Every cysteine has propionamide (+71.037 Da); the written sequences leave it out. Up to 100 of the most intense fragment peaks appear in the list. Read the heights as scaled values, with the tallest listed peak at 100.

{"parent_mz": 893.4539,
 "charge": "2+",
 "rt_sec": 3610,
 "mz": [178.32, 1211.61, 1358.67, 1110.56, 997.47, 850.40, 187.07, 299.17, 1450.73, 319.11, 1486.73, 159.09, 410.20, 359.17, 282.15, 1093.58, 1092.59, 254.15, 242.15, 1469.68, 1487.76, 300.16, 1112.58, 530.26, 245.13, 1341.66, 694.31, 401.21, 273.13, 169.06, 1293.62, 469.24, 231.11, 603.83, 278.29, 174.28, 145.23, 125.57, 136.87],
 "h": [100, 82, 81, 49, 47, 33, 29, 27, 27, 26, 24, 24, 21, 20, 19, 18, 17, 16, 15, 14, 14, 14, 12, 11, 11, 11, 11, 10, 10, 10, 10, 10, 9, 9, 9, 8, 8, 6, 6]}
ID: EGLQFTLFRPFNWM (high)
Modifications: none | Elemental formula: C86H120N20O20S | Calculated monoisotopic mass: 1784.8708 Da | Precursor mass error: +12.5 ppm | Bonds covered: 8 of 13 | Observed mass: 1784.893 Da | Cleavage: one end was not made by the enzyme | Order taken from the database: E1-G2, P10-M14
Fragment ions: imm. W = 159.09, b2-H2O+ = 169.06, b2+ = 187.07, LQ internal = 242.15, PF internal = 245.13, b3-H2O+ = 282.15, GLQ internal = 299.17, b3+ = 300.16, PFN internal = 359.17, b4-H2O+ = 410.20, y6+ = 850.40, y7+ = 997.47, b9+ = 1092.59, b9+ isotope = 1093.58, y8+ = 1110.56, y9+ = 1211.61, y10+ = 1358.67, y11+ = 1486.73

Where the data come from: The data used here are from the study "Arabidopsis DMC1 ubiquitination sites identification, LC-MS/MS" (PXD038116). The sample: organism: Arabidopsis thaliana; material: recombinant DMC1 protein purified from Escherichia coli; treatment: in vitro ubiquitination assay. Enzymatic digestion was performed using trypsin. MS used: Orbitrap Fusion Lumos.